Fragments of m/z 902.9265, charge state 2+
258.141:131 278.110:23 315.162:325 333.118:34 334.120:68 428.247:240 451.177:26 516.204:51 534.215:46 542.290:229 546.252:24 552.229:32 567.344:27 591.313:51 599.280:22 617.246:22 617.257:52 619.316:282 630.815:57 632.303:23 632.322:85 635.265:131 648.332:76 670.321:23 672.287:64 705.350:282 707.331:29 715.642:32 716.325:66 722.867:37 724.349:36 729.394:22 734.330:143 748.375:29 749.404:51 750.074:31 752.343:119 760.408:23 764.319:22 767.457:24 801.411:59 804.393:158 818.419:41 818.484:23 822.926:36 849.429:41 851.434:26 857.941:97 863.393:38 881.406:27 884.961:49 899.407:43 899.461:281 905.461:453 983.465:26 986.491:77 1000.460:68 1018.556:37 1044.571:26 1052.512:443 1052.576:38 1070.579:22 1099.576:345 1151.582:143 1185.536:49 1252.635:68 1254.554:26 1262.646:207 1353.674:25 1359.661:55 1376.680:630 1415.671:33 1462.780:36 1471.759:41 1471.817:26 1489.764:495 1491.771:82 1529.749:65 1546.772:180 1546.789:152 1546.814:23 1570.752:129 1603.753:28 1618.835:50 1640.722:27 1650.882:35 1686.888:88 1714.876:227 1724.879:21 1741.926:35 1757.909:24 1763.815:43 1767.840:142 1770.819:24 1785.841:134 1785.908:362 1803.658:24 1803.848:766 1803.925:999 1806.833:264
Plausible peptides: not identified
Precursor neutral mass: 1803.838 Da

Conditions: Protease for the digest: trypsin. Fragmentation: CID; instrument: timsTOF Pro.